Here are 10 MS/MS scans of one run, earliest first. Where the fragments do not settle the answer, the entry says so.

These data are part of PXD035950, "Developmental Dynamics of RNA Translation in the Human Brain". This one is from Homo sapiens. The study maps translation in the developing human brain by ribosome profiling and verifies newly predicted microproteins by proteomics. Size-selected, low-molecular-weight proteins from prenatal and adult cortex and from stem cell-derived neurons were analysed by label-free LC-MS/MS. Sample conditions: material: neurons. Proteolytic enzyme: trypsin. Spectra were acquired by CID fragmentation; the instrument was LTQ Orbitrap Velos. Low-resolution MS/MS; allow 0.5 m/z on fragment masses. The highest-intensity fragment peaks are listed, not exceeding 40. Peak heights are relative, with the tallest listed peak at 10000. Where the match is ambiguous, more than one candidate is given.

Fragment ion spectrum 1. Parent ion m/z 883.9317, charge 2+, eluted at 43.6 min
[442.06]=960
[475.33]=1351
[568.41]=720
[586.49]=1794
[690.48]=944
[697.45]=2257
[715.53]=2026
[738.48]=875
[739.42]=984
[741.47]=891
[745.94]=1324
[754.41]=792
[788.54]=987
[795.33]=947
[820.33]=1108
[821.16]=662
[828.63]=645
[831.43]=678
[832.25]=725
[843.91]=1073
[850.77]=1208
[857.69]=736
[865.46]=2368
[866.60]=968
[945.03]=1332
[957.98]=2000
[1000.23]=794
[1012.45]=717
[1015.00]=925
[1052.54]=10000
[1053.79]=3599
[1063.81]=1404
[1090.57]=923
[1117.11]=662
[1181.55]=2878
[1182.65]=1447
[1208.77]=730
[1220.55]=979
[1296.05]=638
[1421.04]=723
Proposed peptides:
- GATGDAIEPAPPSQGAEAK	fairly confident
Chemical formula: C74H119N21O29; Monoisotopic mass: 1765.8483 Da; Order not shown by the fragments: G1-A2, T3-I7, P9-P12, S13-Q14, G15-K19
Marked peaks:
- y5, 475.33
- y7, 690.48
- y11, 1052.54
- y12, 1181.55
- y17²⁺, 820.33
- b7, 586.49
- b8, 715.53
- b7-H2O, 568.41
- b8-H2O, 697.45
- b10-H2O, 865.46
- b10-H2O 13C, 866.60
- y12 13C, 1182.65

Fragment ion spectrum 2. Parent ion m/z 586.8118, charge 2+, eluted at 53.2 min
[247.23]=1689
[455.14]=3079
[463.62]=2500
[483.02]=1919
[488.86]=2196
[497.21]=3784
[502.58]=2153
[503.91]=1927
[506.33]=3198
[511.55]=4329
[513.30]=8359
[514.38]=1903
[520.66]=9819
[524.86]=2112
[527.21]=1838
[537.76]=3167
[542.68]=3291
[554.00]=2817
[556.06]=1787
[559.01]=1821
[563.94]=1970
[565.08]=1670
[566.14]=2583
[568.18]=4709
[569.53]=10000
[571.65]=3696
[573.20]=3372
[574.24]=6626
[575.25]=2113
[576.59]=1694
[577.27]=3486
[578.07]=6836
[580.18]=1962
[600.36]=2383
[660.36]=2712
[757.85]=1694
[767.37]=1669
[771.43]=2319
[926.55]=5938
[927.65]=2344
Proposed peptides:
- KLGDVSPTQID	leaning
Marked peaks:
- y2, 247.23
- y5, 573.20
- y6, 660.36
- b5, 513.30
- b6, 600.36
- b9, 926.55
- precursor-H2O²⁺, 578.07
- b5 13C, 514.38
- b9 13C, 927.65

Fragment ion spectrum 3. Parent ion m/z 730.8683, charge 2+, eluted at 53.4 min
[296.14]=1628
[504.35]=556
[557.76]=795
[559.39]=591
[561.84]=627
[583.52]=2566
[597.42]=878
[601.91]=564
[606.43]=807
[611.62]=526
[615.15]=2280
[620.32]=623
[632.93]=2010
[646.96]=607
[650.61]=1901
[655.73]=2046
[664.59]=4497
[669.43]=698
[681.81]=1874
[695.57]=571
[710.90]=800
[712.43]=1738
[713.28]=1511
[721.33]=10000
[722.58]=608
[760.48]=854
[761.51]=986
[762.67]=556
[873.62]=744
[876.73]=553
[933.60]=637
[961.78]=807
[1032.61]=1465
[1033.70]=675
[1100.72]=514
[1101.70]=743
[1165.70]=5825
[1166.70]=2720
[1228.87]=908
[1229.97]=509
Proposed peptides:
- VPVPEDKYTAQVD	confident
Chemical formula: C65H101N15O23; Monoisotopic mass: 1459.7195 Da; Order not shown by the fragments: P4-A10
Marked peaks:
- y10, 1165.70
- y10²⁺, 583.52
- y11²⁺, 632.93
- y12²⁺, 681.81
- b3, 296.14
- b10, 1100.72
- b11, 1228.87
- b11²⁺, 615.15
- b12²⁺, 664.59
- b5-H2O, 504.35
- y10 13C, 1166.70
- b11 13C, 1229.97

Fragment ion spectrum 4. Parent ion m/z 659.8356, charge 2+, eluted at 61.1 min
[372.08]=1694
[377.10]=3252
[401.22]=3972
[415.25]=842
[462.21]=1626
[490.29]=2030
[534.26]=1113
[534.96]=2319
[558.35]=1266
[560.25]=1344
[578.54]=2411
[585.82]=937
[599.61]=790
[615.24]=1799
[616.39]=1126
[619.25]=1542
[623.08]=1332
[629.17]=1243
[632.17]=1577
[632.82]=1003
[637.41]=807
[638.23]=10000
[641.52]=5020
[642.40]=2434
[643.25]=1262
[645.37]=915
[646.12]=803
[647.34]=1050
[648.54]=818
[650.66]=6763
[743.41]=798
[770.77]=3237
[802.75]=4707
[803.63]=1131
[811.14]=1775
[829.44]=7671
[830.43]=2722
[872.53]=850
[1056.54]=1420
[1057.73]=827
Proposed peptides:
- FDPESNINGVVK	confident
Chemical formula: C58H91N15O20; Monoisotopic mass: 1317.6565 Da; Order not shown by the fragments: F1-D2, P3-S5, I7-K12
Marked peaks:
- y6, 629.17
- y7, 743.41
- y10, 1056.54
- b5-H2O, 558.35
- precursor-H2O²⁺, 650.66
- y10 13C, 1057.73

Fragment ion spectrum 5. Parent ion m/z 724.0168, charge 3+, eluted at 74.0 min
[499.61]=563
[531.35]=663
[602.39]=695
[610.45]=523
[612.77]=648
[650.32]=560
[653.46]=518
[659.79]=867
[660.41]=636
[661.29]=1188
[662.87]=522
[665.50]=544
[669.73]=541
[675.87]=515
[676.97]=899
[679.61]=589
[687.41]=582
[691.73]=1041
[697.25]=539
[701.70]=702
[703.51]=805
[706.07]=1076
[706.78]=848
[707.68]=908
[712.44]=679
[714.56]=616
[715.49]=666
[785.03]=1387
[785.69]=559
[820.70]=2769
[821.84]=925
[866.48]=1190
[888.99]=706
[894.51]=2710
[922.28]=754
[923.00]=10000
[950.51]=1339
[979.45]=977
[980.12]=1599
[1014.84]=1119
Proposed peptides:
- AAALGFASYGAHGAQFPDAYGK	fairly confident
Chemical formula: C100H140N26O29; Monoisotopic mass: 2169.0280 Da; Order not shown by the fragments: A3-F6, S8-Y9, G10-Q15, P17-K22
Marked peaks:
- y6, 650.32
- y13²⁺, 659.79
- y15²⁺, 785.03
- y16²⁺, 820.70
- y20²⁺, 1014.84
- y20³⁺, 676.97
- b6, 531.35
- b7, 602.39
- b15²⁺, 687.41
- y9-NH3 or y19²⁺, 979.45

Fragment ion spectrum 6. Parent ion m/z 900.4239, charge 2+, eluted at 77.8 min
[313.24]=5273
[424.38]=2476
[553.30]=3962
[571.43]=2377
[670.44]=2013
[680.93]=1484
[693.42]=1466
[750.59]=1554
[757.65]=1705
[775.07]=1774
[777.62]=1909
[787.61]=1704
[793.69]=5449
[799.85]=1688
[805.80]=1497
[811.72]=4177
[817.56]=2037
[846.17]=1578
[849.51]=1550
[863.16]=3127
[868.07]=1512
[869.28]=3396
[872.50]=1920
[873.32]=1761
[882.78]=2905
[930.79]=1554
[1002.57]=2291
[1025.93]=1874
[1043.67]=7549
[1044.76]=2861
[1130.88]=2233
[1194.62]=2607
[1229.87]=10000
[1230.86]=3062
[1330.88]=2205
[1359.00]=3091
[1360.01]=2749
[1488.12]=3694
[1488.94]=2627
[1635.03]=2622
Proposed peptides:
- KLDLDNSGSLSVEEFM(ox)	confident
Chemical formula: C76H122N18O30S; Monoisotopic mass: 1798.8295 Da; Order not shown by the fragments: K1-L4, D5-S9
Marked peaks:
- y2, 313.24
- y4, 571.43
- y5, 670.44
- y6, 757.65
- y12, 1330.88
- b9, 930.79
- b10, 1043.67
- b11, 1130.88
- b12, 1229.87
- b13, 1359.00
- b14, 1488.12
- b15, 1635.03
- y3-H2O, 424.38
- b10-H2O, 1025.93
- b10 13C, 1044.76
- b12 13C, 1230.86
- b13 13C, 1360.01
- b14 13C, 1488.94

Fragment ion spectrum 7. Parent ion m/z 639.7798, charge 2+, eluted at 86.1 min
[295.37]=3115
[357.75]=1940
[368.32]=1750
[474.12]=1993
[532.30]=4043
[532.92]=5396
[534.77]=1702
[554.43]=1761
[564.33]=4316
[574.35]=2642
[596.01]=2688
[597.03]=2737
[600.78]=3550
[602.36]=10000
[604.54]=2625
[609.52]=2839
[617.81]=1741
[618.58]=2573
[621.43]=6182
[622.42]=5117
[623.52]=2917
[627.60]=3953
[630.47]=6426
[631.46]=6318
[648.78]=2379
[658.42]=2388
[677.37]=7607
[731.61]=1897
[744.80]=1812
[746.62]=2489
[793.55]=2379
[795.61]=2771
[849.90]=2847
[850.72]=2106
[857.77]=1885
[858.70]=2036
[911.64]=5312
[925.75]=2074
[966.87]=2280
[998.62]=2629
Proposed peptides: no reliable match

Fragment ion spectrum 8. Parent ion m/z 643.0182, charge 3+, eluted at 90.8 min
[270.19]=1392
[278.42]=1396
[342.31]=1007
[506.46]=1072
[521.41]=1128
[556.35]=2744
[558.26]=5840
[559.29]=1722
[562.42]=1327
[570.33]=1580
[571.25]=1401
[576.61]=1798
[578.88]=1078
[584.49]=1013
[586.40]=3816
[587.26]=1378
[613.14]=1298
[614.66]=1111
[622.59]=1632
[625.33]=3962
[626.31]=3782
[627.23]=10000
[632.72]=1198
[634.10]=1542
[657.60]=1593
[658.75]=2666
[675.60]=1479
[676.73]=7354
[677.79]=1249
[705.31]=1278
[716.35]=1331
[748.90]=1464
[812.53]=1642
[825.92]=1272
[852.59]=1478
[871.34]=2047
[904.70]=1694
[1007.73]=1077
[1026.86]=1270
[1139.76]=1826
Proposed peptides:
- NIILEEGKEILVGDVGQT	fairly confident
Chemical formula: C84H143N21O30; Monoisotopic mass: 1926.0310 Da; Order not shown by the fragments: N1-E9, D14-Q17
Marked peaks:
- y6, 576.61
- y7, 675.60
- b9, 1026.86
- b10, 1139.76
- b11²⁺, 627.23
- b12²⁺, 676.73
- b13²⁺, 705.31
- b17²⁺, 904.70
- y7-H2O, 657.60

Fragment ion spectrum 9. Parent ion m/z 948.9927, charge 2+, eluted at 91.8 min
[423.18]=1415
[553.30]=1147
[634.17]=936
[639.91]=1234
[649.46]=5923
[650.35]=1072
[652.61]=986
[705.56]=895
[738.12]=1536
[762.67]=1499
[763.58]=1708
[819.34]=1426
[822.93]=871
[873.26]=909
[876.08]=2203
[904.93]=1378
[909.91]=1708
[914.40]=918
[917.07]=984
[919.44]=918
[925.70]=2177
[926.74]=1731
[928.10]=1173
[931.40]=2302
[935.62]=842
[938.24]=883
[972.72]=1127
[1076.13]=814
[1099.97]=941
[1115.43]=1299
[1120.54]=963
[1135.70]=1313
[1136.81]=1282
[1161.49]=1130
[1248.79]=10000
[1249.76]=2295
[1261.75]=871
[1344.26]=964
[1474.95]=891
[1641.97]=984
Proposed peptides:
- LYAEERYPILPEYLQ	confident
Chemical formula: C90H133N19O26; Monoisotopic mass: 1895.9669 Da; Order not shown by the fragments: L1-Y7, P8-L10, P11-E12, Y13-L14
Marked peaks:
- y3, 423.18
- y5, 649.46
- y8, 972.72
- b7, 925.70
- b10, 1248.79
- b12, 1474.95
- b12²⁺, 738.12
- b14²⁺, 876.08
- y6 or b6, 762.67
- y9 or b9, 1135.70
- y5 13C, 650.35
- b10 13C, 1249.76

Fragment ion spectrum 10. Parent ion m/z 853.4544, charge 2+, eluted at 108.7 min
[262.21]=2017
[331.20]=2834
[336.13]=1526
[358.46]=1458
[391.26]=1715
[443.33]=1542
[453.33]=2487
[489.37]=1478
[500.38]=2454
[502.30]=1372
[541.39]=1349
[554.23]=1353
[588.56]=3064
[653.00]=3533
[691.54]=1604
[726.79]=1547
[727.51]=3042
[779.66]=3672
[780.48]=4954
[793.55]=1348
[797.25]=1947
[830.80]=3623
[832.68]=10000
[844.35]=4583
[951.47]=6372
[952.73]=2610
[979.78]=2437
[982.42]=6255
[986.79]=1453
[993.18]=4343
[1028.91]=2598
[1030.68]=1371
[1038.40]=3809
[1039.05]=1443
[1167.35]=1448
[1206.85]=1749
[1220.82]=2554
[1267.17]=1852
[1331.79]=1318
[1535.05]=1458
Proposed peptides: no reliable match